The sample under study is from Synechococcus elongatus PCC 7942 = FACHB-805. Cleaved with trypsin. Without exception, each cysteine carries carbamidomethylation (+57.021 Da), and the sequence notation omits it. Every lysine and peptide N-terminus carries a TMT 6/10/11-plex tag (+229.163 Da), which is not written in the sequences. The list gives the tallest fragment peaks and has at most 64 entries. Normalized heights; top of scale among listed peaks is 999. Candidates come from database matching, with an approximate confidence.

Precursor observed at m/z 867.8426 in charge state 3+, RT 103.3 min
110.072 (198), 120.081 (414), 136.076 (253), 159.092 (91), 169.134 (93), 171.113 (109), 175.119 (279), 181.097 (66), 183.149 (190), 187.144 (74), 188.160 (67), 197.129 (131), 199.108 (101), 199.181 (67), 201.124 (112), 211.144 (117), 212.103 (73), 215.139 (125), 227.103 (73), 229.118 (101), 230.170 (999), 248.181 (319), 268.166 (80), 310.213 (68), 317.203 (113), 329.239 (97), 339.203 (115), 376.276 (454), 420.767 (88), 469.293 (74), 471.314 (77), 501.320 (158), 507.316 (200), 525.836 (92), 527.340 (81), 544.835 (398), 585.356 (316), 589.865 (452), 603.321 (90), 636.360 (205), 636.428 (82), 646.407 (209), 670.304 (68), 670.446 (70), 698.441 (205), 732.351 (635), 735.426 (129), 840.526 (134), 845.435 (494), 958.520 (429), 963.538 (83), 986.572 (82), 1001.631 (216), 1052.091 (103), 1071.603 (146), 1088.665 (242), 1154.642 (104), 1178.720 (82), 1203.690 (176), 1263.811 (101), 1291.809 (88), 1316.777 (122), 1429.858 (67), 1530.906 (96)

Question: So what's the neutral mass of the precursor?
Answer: In daltons, 2600.506, from (m/z − 1.00728) × 3.

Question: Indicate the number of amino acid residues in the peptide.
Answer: It contains 19 residues.

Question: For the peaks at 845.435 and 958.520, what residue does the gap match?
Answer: The interval measures 113.085 and matches leucine or isoleucine (L/I), residue mass 113.084.

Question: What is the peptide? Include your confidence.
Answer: SWNDLLLTLLDSPTIASKR (prob. 99%)

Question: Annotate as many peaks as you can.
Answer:
y1	175.119
y7	1001.631
y7++	501.320
y8	1088.665
y8++	544.835
y9	1203.690
y10	1316.777
y11	1429.858
y12	1530.906
b1	317.203
b4	732.351
b5	845.435
b6	958.520
b7	1071.603
b8-H2O	1154.642
Imm-W	159.092
whole tag	230.170